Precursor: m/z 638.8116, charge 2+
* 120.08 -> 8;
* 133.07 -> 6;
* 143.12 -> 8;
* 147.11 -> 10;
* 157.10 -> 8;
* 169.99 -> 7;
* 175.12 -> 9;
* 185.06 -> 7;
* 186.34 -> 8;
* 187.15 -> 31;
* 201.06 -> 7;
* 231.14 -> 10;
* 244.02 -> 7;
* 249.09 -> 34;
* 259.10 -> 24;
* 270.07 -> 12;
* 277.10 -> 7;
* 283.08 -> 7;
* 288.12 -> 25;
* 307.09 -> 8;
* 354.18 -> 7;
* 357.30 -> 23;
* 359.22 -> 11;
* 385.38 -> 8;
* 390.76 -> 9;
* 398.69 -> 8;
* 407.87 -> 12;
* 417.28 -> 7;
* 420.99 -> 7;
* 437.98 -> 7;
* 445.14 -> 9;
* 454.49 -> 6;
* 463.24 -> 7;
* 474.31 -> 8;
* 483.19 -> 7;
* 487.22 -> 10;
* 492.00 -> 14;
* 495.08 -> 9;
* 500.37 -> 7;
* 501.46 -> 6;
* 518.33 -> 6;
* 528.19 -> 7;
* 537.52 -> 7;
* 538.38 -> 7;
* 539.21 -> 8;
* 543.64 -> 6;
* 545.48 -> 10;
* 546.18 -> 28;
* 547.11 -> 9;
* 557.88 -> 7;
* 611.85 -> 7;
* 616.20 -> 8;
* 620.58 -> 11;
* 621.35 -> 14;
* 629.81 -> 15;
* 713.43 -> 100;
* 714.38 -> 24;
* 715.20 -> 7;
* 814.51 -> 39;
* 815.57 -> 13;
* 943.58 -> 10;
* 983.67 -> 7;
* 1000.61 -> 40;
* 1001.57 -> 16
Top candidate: EFGETPEQAIR [confident]
Calculated monoisotopic mass: 1275.6095 Da
Precursor error: -0.7 ppm
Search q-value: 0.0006
Source protein: Radical SAM domain protein (Ccel_2352, B8I5F0)
Residues: 470-480
Organism: Ruminiclostridium cellulolyticum
Marked peaks: 713.43 = y6 | 1000.61 = y9 | 814.51 = y7 | 249.09 = a2 | 546.18 = b5-H2O | 288.12 = y2 | 259.10 = b2-H2O | 714.38 = y6 M+1 | 357.30 = y6²⁺ | 1001.57 = y9 M+1 | 629.81 = precursor-H2O²⁺ | 492.00 = y9-H2O²⁺ | 815.57 = y7 M+1 | 407.87 = y7²⁺ | 359.22 = y3 | 943.58 = y8 | 487.22 = y4 | 445.14 = b4-H2O | 175.12 = y1 | 547.11 = b5-H2O M+1 | 157.10 = y1-H2O | 120.08 = imm. F | 277.10 = b2 | 463.24 = b4

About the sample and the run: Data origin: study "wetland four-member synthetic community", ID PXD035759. Cell pellets lysed in SDS/DTT buffer at 60 °C, TCA/acetone precipitation, filter-aided sample preparation with Trypsin/LysC digestion; 2D-LC-MS/MS, label-free, on an Orbitrap instrument. Conditions of this sample: organism: Ruminiclostridium cellulolyticum + Desulfovibrio vulgaris + Methanospirillum hungatei + Methanosaeta concilii; strain: H10 + Hildenborough + JF-1 + GP6; material: cells (quad-culture cell pellet); medium: modified VM medium with 10 g/L cellulose. Protein digestion was performed with trypsin. For these measurements the instrument was LTQ Orbitrap Elite and fragmentation was done by HCD. Fragment tolerance: 0.5 m/z.